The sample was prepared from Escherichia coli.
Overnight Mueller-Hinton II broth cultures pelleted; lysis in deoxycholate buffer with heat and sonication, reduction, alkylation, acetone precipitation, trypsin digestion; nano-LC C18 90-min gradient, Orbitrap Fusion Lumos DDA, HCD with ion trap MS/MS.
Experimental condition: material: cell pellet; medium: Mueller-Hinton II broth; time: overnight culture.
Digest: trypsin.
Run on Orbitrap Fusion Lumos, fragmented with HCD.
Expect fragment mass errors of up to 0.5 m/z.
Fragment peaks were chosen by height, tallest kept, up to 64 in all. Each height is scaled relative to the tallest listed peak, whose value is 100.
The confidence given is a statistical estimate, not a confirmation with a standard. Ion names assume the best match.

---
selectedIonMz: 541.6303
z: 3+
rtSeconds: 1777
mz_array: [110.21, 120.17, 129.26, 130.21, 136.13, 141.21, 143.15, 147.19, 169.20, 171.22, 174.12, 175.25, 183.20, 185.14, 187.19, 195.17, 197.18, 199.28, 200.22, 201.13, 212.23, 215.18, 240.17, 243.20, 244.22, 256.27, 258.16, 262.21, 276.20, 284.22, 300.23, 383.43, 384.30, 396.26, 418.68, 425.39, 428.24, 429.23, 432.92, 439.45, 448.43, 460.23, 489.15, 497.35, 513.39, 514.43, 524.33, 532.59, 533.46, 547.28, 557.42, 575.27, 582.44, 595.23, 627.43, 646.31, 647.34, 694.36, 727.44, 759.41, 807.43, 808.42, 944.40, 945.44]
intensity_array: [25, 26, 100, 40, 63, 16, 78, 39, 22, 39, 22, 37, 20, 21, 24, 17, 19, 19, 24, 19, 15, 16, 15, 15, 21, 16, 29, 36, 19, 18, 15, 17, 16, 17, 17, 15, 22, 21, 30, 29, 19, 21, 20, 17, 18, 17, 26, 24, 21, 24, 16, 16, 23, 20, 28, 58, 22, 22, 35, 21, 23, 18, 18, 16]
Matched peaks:
y1-H2O	129.26
a2	143.15
y6	646.31
b2	171.22
y1	147.19
b8 2+	432.92
y2-H2O	258.16
y11 2+	627.43
imm H	110.21
b11 2+	582.44
y6 13C	647.34
y7	759.41
y4	460.23
y2	276.20
y9 2+	513.39
y5	575.27
Putative peptide: AVAKVEEHIADALEK
Match confidence: 99%
Modified residues: none
Chemical formula: C71H119N19O24
Backbone bonds with an ion: 9 of 14
From protein: Succinate-semialdehyde dehydrogenase [NADP(+)] GabD (gabD, P25526)
Residues: 336-350
Taxon: Escherichia coli
Measured neutral mass: 1621.869 Da
Order not fixed by the main ion series: A1-V2, A3-K4, V5-E6, E7-H8, A12-L13